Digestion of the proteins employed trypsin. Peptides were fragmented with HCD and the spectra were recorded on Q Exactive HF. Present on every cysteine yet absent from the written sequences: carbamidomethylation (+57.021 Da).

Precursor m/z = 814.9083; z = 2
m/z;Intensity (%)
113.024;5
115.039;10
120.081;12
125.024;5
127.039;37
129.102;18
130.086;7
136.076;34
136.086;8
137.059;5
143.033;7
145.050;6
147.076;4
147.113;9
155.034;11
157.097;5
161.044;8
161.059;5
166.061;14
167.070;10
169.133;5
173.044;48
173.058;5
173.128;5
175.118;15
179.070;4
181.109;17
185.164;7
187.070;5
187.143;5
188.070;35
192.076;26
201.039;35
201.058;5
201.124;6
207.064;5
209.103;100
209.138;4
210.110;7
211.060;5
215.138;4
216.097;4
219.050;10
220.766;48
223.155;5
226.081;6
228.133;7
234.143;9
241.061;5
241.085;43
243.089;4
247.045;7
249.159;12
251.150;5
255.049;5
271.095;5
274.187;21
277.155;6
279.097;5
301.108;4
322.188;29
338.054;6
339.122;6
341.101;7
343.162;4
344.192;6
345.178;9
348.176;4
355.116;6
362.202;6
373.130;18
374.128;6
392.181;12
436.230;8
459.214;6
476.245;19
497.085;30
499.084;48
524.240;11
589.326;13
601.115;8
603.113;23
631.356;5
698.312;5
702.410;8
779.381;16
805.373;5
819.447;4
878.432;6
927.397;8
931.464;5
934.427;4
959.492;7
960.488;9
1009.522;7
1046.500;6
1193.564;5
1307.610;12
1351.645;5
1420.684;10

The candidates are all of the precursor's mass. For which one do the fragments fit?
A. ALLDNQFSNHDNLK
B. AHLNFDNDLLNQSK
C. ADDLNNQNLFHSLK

Choose B, AHLNFDNDLLNQSK. b and y ions with a match: 2 for A, 15 for B and 4 for C.

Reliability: confident, 99%
Fragment assignments: immonium F (120.081) | y1-H2O (129.102) | y1-NH3 (130.086) | y1 (147.113) | a2 (181.109) | b2 (209.103) | y2 (234.143) | b3 (322.188) | int. NDL (343.162) | y3-H2O (344.192) | y3-NH3 (345.178) | y3 (362.202) | b4 (436.230) | y4-NH3 (459.214) | y4 (476.245) | y5 (589.326) | b6 (698.312) | y6 (702.410) | y13++ (779.381) | b8 (927.397) | y8 (931.464) | y9 (1046.500) | y10 (1193.564) | y11 (1307.610) | y12 (1420.684)